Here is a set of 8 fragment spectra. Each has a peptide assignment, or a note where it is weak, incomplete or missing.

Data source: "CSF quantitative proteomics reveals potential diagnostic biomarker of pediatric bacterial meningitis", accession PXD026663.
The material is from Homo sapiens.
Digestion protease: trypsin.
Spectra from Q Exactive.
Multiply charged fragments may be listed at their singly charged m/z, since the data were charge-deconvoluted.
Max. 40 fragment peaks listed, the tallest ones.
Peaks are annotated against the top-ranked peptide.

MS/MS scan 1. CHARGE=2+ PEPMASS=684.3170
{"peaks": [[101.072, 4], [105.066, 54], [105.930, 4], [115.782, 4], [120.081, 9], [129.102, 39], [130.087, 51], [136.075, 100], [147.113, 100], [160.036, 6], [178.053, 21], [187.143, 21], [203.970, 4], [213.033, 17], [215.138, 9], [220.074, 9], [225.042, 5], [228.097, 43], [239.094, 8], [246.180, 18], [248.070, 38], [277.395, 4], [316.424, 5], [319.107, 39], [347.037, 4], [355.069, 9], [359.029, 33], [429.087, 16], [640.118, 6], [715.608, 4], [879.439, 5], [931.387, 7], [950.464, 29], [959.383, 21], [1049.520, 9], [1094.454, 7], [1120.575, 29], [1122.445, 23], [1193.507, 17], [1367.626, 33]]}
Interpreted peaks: 147.113 y1 | 136.075 imm Y | 130.087 y1-NH3 | 319.107 b3 | 129.102 y1-H2O | 248.070 b2 | 1367.626 precursor | 950.464 y8 | 1120.575 y10 | 1122.445 b10 | 959.383 b9 | 246.180 y2 | 1049.520 y9 | 220.074 a2 | 1094.454 a10 | 879.439 y7
Best hit: SC(cam)AVAEYGVYVK plus a sodium ion in place of a proton (+21.982 Da), site not determined - highly likely, 90%

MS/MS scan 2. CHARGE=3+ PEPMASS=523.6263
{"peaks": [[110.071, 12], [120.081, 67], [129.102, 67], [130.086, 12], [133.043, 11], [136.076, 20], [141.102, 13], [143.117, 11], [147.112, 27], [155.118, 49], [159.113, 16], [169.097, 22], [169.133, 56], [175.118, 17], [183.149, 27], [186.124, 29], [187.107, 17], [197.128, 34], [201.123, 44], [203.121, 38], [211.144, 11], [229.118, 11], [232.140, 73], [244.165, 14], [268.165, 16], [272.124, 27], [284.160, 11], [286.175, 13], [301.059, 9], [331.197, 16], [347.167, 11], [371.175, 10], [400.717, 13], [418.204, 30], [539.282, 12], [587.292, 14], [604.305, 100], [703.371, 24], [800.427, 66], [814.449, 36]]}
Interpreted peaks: 604.305 y6 | 232.140 y2 | 800.427 y8 | 418.204 y4 | 272.124 b3 | 703.371 y7 | 175.118 y1 | 187.107 a2 | 268.165 int LTA-H2O | 286.175 int LTA | 400.717 y8++ | 284.160 int PVS | 347.167 y3
Best hit: VN(deam)GVLTALPVSVADGR - highly likely, 95%
PTMs: deamidation on N2 | Monoisotopic mass: 1567.8570 Da | Backbone bonds with an ion: 8 of 15 | Protein: IgGFc-binding protein (FCGBP, Q9Y6R7) | Species: Homo sapiens

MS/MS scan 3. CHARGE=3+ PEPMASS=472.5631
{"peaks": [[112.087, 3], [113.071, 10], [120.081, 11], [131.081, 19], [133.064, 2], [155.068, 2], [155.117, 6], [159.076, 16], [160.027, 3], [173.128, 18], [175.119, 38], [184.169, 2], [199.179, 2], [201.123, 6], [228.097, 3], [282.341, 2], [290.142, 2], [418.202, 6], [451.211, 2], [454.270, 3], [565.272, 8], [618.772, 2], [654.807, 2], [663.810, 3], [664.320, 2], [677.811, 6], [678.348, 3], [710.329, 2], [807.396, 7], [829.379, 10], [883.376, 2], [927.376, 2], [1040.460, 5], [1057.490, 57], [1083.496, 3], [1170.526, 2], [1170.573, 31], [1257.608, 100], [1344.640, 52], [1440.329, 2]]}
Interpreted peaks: 1257.608 y10 | 1057.490 y8 | 1344.640 y11 | 175.119 y1 | 1170.573 y9 | 131.081 a2 | 173.128 int SI-CO | 159.076 b2 | 120.081 imm F | 829.379 y6 | 565.272 y4 | 201.123 int SI | 418.202 y3 | 1040.460 y8-NH3 | 228.097 b3-H2O | 454.270 b5-H2O | 112.087 imm R-NH3 | 927.376 y7-NH3 | 290.142 y2
Best hit: ASSIIDELFQDR + a sodium ion in place of a proton (+21.982 Da) (site open) - highly likely, 90%
Protein: Clusterin (CLU, P10909) | Species: Homo sapiens

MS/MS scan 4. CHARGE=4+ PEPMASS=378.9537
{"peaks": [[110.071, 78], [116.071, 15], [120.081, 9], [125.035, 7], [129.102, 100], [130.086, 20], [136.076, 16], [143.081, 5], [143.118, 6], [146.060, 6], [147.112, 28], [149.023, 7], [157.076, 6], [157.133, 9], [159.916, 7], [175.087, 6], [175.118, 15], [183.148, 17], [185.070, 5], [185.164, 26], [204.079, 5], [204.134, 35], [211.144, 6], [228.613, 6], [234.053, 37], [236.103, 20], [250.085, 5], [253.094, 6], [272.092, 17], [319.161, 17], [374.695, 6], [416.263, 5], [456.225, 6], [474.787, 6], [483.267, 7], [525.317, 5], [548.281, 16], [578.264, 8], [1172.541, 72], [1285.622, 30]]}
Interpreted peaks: 129.102 y1-H2O | 110.071 imm H | 1172.541 y10 | 204.134 y2 | 1285.622 y11 | 147.112 y1 | 130.086 y1-NH3 | 319.161 y3 | 136.076 imm Y | 578.264 y10-NH3++ | 228.613 y4++ | 211.144 b2-NH3 | 253.094 int HD | 374.695 precursor-NH3++++
Best hit: KVLYRPDGQHDGK - almost certain, 99%
PTMs: none | Monoisotopic mass: 1511.7845 Da | Backbone bonds with an ion: 6 of 12 | Protein: Contactin-1 (CNTN1, Q12860) | Species: Homo sapiens | Termini: one end was not made by the enzyme

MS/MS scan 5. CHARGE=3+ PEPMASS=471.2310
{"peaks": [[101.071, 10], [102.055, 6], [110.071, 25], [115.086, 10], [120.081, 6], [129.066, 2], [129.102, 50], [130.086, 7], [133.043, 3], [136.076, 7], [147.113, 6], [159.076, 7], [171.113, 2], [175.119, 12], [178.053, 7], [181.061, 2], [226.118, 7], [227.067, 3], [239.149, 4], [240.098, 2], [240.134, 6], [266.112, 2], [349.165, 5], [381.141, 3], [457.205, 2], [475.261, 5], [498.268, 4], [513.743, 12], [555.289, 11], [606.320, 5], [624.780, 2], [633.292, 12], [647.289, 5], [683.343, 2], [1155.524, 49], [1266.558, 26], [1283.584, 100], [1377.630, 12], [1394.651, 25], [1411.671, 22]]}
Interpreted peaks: 1283.584 y11 | 1155.524 y10 | 1266.558 y11-NH3 | 1411.671 precursor | 175.119 y1 | 513.743 y9++ | 633.292 y11-H2O++ | 101.071 imm Q | 240.134 b2-NH3 | 102.055 imm E | 349.165 y6++ | 475.261 y4 | 239.149 b2-H2O | 457.205 y8++
Best hit: KQELSEAEQATR and a sodium ion in place of a proton (+21.982 Da), position not fixed by the fragments - highly likely, 90%
Protein: Complement C3 (C3, P01024) | Species: Homo sapiens

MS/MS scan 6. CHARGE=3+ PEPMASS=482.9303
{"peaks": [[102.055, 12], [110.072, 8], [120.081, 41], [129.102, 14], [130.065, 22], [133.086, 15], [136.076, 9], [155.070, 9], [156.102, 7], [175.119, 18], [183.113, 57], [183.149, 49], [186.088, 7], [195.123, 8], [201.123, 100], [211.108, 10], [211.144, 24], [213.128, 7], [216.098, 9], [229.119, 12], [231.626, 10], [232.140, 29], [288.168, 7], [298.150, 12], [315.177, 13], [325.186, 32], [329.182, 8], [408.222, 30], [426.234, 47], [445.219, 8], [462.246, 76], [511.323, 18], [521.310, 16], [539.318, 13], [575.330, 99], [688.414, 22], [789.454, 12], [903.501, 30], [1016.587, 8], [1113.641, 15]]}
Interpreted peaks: nothing assigned
Best hit: no reliable match

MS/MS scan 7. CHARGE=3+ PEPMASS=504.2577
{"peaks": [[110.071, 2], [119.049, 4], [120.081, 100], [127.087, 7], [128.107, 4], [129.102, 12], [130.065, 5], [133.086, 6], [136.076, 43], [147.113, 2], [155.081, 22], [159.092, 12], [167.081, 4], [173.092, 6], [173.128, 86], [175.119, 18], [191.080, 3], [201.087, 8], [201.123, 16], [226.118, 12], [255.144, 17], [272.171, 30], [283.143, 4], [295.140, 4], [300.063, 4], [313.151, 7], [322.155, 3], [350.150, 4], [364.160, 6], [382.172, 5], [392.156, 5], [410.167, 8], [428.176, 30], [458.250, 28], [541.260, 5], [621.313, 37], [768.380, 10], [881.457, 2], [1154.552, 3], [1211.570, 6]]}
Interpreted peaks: 120.081 imm F | 173.128 a2 | 136.076 imm Y | 621.313 y4 | 428.176 int PGASD | 272.171 y2 | 458.250 y3 | 155.081 int PG | 175.119 y1 | 255.144 y2-NH3 | 201.123 b2 | 159.092 imm W | 226.118 int PGA | 768.380 y5 | 313.151 int PGAS | 127.087 int PG-CO | 1211.570 y10 | 541.260 int PGASDL | 350.150 int YW | 1154.552 y9 | 322.155 int YW-CO | 881.457 y6
Best hit: TVPGASDLFYWPR isolated at M+2 - almost certain, 99%
PTMs: none | Monoisotopic mass: 1507.7460 Da | Backbone bonds with an ion: 9 of 12 | Protein: Prosaposin receptor GPR37 (GPR37, O15354) | Species: Homo sapiens

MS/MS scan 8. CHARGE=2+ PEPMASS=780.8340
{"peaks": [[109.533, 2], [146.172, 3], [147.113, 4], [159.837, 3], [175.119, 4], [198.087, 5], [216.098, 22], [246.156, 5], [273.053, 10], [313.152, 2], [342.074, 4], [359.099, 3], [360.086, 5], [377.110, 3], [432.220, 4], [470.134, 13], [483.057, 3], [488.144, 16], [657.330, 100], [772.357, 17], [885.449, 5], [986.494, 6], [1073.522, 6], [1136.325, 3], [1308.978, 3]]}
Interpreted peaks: 657.330 y7 | 216.098 int SQ | 772.357 y8 | 488.144 b4 | 470.134 b4-H2O | 273.053 b2 | 1073.522 y11 | 986.494 y10 | 360.086 b3 | 198.087 int SQ-H2O | 885.449 y9 | 246.156 y2 | 175.119 y1 | 432.220 y4 | 342.074 b3-H2O
Best hit: C(pyrocam)ESQSTLDPGAGEAR - more likely than not, 75%